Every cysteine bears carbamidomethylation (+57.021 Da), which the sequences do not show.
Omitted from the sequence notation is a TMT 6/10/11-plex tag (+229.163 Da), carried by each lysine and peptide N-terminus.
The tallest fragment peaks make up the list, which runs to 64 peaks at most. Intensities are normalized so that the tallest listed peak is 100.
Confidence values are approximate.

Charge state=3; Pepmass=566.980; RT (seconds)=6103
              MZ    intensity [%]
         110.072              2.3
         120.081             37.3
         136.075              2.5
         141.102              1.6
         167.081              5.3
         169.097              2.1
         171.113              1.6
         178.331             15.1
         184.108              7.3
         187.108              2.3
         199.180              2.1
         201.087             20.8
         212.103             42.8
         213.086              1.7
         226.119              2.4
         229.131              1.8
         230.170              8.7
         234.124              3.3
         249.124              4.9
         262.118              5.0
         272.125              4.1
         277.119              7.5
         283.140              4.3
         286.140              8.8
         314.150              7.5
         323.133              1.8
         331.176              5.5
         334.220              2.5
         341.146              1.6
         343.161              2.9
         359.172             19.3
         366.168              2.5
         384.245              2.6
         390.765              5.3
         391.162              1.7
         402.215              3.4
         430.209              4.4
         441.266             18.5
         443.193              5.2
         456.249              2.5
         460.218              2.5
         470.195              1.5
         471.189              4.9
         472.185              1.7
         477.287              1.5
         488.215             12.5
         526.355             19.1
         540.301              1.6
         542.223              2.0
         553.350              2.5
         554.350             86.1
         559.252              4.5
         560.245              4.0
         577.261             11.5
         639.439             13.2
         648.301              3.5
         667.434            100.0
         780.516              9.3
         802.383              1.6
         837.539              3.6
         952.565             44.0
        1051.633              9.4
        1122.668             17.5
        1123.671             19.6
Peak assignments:
- 230.170: cleaved tag
- 460.218: y7 2+
- 526.355: a3
- 554.350: b3
- 639.439: a4
- 667.434: b4
- 780.516: b5
Proposed sequence: NLPLIRCQENGR (confidence 65%); or other (confidence 35%)
Precursor neutral mass: 1697.918 Da

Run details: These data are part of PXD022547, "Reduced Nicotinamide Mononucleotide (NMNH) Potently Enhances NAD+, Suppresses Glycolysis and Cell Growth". Sample source (organism): Homo sapiens. Sample details: material: cultured cells. For digestion, trypsin was used. Peptides were fragmented with HCD and the spectra were recorded on Orbitrap Fusion Lumos.